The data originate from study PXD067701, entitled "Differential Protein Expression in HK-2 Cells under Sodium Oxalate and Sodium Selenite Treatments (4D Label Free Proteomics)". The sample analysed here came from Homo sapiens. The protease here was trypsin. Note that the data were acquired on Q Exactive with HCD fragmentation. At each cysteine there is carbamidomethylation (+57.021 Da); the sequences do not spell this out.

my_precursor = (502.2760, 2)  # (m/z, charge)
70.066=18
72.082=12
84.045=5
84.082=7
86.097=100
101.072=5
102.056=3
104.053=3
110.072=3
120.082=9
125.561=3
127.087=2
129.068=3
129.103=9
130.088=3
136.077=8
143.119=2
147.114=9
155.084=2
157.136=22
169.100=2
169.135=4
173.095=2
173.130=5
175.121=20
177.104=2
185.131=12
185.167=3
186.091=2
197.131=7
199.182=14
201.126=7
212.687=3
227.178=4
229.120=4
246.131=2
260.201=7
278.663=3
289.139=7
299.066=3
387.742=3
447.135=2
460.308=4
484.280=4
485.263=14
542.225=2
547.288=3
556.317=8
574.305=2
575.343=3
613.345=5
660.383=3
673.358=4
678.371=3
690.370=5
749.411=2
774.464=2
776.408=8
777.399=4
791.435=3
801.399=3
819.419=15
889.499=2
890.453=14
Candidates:
1. LAEDDSILK - confident, 99%
Elemental formula: C43H74N10O17 | Monoisotopic mass: 1002.5233 Da | Precursor mass error: +14.0 ppm | Explained intensity: 55% | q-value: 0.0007 | Source protein: ATP synthase F(0) complex subunit e, mitochondrial (ATP5ME, P56385) | Organism: Homo sapiens | Neutral mass: 1002.537 Da | Specificity: one end was not made by the enzyme
Annotated peaks: immonium E-H2O = 84.045, immonium K-NH3 = 84.082, immonium L/I = 86.097, immonium E = 102.056, y1-H2O = 129.103, y1-NH3 = 130.088, y1 = 147.114, a2 = 157.136, int(SI-CO) = 173.130, b2 = 185.131, int(IL-CO) = 199.182, int(SI) = 201.126, int(IL) = 227.178, y2 = 260.201, y4 = 460.308, y5 = 575.343, y6-NH3 = 673.358, y6 = 690.370, y7-H2O = 801.399, y7 = 819.419, y8 = 890.453